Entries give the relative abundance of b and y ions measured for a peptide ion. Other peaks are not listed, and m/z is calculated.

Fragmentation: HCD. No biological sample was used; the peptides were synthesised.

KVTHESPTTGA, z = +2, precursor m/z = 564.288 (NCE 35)
147.076	80	y2+
248.124	100	y3+
341.680	22	b6++
390.206	22	b7++
440.730	33	b8++
446.225	45	y5+
466.277	36	b4+
491.254	45	b9++
533.257	33	y6+
595.320	48	b5+
682.352	58	b6+
799.358	29	y8+
880.452	73	b8+

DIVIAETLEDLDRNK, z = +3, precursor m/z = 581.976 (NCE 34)
147.113	31	y1+
229.118	100	b2+
261.156	7	y2+
328.187	30	b3+
417.257	17	y3+
501.764	8	y8++
532.284	7	y4+
552.288	23	y9++
616.810	26	y10++
645.368	17	y5+
652.328	97	y11++
708.870	83	y12++
758.404	75	y13++
760.395	21	y6+
889.437	30	y7+
1002.521	15	y8+
1103.569	15	y9+
1232.612	6	y10+
1303.649	14	y11+

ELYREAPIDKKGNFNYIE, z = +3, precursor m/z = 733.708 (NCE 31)
148.060	65	y1+
243.134	11	b2+
261.145	80	y2+
346.174	2	b5++
381.693	22	b6++
424.208	4	y3+
430.219	30	b7++
486.761	2	b8++
556.790	4	y9++
562.298	6	b4+
672.370	11	b11++
691.341	14	b5+
700.880	3	b12++
754.891	1	y13++
757.902	8	b13++
762.378	86	b6+
831.436	18	b14++
859.431	3	b7+
888.457	58	b15++
897.463	4	y15++
969.989	100	b16++
972.515	19	b8+
984.479	2	y8+
1026.531	13	b17++
1035.536	2	y17++
1087.542	35	b9+
1215.637	7	b10+
1227.600	2	y10+
1343.732	2	b11+

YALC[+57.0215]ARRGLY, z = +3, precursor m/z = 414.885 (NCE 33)
182.081	14	y1+
235.108	4	b2+
368.217	4	y6++
448.232	10	y7++
504.774	48	y8++
508.288	2	y4+
531.287	1	b9++
540.293	100	y9++

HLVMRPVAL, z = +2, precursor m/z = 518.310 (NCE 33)
132.102	3	y1+
203.139	2	y2+
251.150	41	b2+
319.184	1	b5++
350.219	5	b3+
367.710	1	b6++
399.260	4	y4+
417.244	4	b7++
452.763	4	b8++
481.259	1	b4+
555.361	3	y5+
637.360	2	b5+
686.402	19	y6+
785.470	100	y7+
833.481	1	b7+
898.554	58	y8+
904.519	1	b8+